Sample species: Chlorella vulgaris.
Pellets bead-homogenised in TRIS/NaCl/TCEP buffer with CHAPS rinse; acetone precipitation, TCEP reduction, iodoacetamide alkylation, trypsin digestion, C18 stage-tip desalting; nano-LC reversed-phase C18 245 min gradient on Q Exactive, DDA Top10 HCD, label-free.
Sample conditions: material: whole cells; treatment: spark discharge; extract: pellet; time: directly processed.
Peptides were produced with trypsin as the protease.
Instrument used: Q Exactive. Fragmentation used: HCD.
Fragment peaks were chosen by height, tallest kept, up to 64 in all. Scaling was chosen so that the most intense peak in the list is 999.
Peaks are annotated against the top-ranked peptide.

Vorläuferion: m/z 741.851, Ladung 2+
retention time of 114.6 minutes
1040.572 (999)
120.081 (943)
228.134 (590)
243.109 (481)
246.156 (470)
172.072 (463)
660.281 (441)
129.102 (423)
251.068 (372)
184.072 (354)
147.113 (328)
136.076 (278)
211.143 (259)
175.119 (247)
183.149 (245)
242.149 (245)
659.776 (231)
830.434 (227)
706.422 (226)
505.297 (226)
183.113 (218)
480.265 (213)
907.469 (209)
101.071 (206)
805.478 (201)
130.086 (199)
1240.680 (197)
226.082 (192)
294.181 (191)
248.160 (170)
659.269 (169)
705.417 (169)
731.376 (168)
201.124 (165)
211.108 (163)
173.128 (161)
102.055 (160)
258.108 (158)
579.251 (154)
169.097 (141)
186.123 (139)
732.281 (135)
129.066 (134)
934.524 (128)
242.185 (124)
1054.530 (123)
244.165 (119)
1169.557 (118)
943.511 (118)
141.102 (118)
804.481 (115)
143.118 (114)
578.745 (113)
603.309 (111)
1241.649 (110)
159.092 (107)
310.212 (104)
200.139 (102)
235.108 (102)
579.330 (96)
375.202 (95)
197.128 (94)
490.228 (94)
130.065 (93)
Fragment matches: 147.113 y1 +K, 294.181 y2 +F, 480.265 y3 +W, 579.330 y4 +V, 907.469 y8, 1054.530 y9 +F, 1169.557 y10 +D, 172.072 b2 +NG, 243.109 b3 +A, 129.102 y1-H2O, 130.086 y1-NH3, 226.082 b3-NH3, 242.149 int(AAV), 258.108 int(AAD), 102.055 immonium E, 120.081 immonium F, 159.092 immonium W
Plausible peptides:
1) NGAADFGEAAVWFK, confident, 99%
Mods: none
Molecular formula: C69H95N17O20
Monoisotopic mass: 1481.6939 Da
Cleavages seen: 9 of 13
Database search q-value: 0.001
Protein's organism: Chlorella vulgaris
Measured neutral mass: 1481.687 Da
Peptide ends: one end was not made by the enzyme
Order not fixed by the main ion series: N1-G2, G7-A10